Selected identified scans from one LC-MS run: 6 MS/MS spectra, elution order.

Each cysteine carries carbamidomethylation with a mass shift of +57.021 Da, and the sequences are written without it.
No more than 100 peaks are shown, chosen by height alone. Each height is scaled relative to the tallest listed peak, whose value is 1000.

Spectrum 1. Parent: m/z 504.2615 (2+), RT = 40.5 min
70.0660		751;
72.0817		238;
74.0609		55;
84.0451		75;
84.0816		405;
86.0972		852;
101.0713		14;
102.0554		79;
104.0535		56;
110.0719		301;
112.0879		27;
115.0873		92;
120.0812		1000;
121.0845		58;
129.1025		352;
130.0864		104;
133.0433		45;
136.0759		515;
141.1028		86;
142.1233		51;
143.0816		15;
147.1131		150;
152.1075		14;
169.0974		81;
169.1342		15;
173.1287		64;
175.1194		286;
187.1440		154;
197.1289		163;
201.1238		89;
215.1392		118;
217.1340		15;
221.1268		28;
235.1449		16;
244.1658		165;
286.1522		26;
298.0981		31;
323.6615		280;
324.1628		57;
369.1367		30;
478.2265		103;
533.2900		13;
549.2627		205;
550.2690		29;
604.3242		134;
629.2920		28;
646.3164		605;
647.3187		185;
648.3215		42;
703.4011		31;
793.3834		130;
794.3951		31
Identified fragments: 175.1194 y1 | 478.2265 y4 | 549.2627 y5 | 646.3164 y6 | 323.6615 y6^2 | 793.3834 y7 | 215.1392 b2 | 286.1522 y2-H2O | 629.2920 y6-NH3 | 197.1289 b2-H2O | 187.1440 a2 | 141.1028 internal PA-CO | 169.0974 internal PA | 70.0660 immonium P | 74.0609 immonium T | 84.0451 immonium E-H2O | 86.0972 immonium L/I | 102.0554 immonium E | 112.0879 immonium R-NH3 | 120.0812 immonium F | 121.0845 immonium F iso1 | 324.1628 y6^2 iso1 | 550.2690 y5 iso1 | 647.3187 y6 iso1 | 648.3215 y6 iso2
Best candidate: LTFPASSER - very high
Bond coverage: 5 of 8 | Order not fixed by the main ion series: L1-T2, S6-E8

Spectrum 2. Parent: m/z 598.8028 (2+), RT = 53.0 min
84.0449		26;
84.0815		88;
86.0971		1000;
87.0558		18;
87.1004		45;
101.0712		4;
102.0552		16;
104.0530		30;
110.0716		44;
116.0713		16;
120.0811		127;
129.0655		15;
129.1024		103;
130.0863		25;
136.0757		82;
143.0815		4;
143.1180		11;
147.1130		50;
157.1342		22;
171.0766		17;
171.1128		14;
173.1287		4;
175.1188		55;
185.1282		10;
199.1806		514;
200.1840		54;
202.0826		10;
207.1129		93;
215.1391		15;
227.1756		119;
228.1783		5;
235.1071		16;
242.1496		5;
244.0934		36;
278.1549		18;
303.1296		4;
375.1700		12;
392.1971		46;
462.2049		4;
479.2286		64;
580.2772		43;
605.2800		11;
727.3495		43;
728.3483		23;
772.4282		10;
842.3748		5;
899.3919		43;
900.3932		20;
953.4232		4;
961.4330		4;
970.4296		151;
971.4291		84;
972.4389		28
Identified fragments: 147.1130 y1 | 278.1549 y2 | 392.1971 y3 | 479.2286 y4 | 580.2772 y5 | 727.3495 y6 | 842.3748 y7 | 899.3919 y8 | 970.4296 y9 | 227.1756 b2 | 129.1024 y1-H2O | 130.0863 y1-NH3 | 375.1700 y3-NH3 | 462.2049 y4-NH3 | 199.1806 a2 | 101.0712 internal AG-CO | 129.0655 internal AG | 157.1342 internal IA-CO | 185.1282 internal IA | 202.0826 internal SN | 242.1496 internal IAG | 244.0934 internal AGD | 303.1296 internal TSN | 84.0815 immonium K-NH3 | 86.0971 immonium L/I | 87.0558 immonium N | 104.0530 immonium M | 120.0811 immonium F | 87.1004 immonium L/I iso1 | 200.1840 a2 iso1 | 228.1783 b2 iso1 | 728.3483 y6 iso1 | 900.3932 y8 iso1 | 971.4291 y9 iso1 | 972.4389 y9 iso2
Best candidate: LIAGDFTSNMK - very high
Bond coverage: 9 of 10 | Order not fixed by the main ion series: none

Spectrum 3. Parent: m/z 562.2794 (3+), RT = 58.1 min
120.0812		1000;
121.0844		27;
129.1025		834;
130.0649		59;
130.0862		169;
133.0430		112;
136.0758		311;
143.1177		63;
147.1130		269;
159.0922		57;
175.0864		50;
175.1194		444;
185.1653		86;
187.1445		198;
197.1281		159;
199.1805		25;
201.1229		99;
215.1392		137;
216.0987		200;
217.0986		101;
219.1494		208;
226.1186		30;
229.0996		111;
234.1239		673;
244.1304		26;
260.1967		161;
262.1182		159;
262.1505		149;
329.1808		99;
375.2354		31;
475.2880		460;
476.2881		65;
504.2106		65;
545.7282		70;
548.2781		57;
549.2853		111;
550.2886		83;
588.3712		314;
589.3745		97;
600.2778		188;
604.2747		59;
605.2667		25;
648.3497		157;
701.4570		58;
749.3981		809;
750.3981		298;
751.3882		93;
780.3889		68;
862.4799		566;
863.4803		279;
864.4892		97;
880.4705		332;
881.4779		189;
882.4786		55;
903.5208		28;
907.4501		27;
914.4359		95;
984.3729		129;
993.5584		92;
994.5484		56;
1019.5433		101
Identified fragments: 147.1130 y1 | 260.1967 y2 | 475.2880 y4 | 588.3712 y5 | 701.4570 y6 | 903.5208 y8 | 244.1304 b2 | 984.3729 b8 | 129.1025 y1-H2O | 130.0862 y1-NH3 | 226.1186 b2-H2O | 504.2106 b4-NH3 | 604.2747 b5-H2O | 329.1808 internal LSQ | 133.0430 immonium C(cam) | 136.0758 immonium Y | 476.2881 y4 iso1 | 589.3745 y5 iso1
Best candidate: KDYNTCSDLLSQLK - very high
Bond coverage: 7 of 13 | Order not fixed by the main ion series: K1-D2, Y3-C6, S7-D8, S11-Q12

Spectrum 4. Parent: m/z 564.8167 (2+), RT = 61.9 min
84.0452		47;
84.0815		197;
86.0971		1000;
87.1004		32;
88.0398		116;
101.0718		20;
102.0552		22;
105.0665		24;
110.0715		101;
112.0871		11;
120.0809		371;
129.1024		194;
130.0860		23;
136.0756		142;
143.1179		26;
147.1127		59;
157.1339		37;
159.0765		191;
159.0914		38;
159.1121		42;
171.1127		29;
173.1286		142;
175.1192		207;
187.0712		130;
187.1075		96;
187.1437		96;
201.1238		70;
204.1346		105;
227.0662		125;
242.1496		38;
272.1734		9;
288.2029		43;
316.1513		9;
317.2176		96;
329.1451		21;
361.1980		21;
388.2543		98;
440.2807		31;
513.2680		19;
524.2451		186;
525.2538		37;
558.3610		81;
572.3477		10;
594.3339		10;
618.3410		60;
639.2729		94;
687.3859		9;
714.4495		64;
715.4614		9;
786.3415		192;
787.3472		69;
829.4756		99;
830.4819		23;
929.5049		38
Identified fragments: 147.1127 y1 | 204.1346 y2 | 317.2176 y3 | 388.2543 y4 | 558.3610 y6 | 714.4495 y8 | 829.4756 y9 | 187.0712 b2 | 129.1024 y1-H2O | 130.0860 y1-NH3 | 187.1075 y2-NH3 | 88.0398 a1 | 159.0765 a2 | 143.1179 internal GI-CO | 171.1127 internal GI | 242.1496 internal GIA | 329.1451 internal DGVG | 84.0815 immonium K-NH3 | 86.0971 immonium L/I | 87.1004 immonium L/I iso1 | 830.4819 y9 iso1
Best candidate: DAIDGVGIALGK - very high
Bond coverage: 8 of 11 | Order not fixed by the main ion series: D1-A2, G5-V6, G7-I8

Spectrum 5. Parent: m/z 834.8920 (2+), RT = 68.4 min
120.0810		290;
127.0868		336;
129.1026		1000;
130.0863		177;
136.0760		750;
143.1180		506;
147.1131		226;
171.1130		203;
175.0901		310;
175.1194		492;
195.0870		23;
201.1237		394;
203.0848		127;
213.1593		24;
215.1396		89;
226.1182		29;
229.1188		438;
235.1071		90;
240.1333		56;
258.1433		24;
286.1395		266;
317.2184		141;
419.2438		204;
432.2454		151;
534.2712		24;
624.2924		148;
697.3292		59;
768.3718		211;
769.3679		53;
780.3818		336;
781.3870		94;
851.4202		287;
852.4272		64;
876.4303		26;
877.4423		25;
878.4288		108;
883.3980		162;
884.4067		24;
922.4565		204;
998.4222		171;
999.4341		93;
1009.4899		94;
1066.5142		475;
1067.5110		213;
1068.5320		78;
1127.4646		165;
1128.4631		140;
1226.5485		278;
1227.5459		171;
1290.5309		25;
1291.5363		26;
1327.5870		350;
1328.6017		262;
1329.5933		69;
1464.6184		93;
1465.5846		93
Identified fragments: 175.1194 y1 | 624.2924 y5 | 780.3818 y7 | 851.4202 y8 | 922.4565 y9 | 1009.4899 y10 | 1066.5142 y11 | 1226.5485 y12 | 1327.5870 y13 | 229.1188 b2 | 768.3718 y15-H2O^2 | 201.1237 a2 | 215.1396 internal IT | 120.0810 immonium F | 781.3870 y7 iso1 | 852.4272 y8 iso1 | 1067.5110 y11 iso1 | 1227.5459 y12 iso1 | 1328.6017 y13 iso1
Best candidate: DLITCGSAAGVCAAFR - very high
Bond coverage: 10 of 15 | Order not fixed by the main ion series: D1-L2, G10-V11, C12-F15

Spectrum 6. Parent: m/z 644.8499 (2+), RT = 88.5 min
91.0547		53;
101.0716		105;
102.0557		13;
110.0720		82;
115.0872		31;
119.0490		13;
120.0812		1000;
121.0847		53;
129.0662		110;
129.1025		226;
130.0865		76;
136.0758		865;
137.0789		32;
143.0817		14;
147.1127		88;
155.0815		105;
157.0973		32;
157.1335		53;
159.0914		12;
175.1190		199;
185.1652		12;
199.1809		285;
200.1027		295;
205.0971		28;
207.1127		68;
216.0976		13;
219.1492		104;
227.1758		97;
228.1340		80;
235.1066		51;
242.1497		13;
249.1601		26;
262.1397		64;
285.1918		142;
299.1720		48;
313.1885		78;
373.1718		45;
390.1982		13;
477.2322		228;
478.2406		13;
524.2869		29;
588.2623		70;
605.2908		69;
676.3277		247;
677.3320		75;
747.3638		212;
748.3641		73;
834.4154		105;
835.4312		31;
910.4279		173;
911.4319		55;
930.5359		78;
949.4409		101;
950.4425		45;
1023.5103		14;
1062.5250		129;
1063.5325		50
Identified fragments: 175.1190 y1 | 524.2869 y4 | 834.4154 y6 | 949.4409 y7 | 1062.5250 y8 | 227.1758 b2 | 199.1809 a2 | 120.0812 immonium F | 136.0758 immonium Y | 121.0847 immonium F iso1 | 137.0789 immonium Y iso1 | 950.4425 y7 iso1 | 1063.5325 y8 iso1
Best candidate: LLLDFYYSVR - very high
Bond coverage: 5 of 9 | Order not fixed by the main ion series: F5-Y6, Y7-V9

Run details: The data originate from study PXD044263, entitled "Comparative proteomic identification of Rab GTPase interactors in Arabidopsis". The sample comes from Arabidopsis thaliana. Conditions of this sample: strain: Col-0; material: roots; treatment: naphthyl acetic acid; dose: 5 µM; time: 3 days after treatment (17 days growth); medium: 0.3x Murashige and Skoog, 1% sucrose, liquid; extract: anti-GFP co-immunoprecipitation of crosslinked microsomes. Digestion was done with trypsin. The experiment used Q Exactive as its mass spectrometer.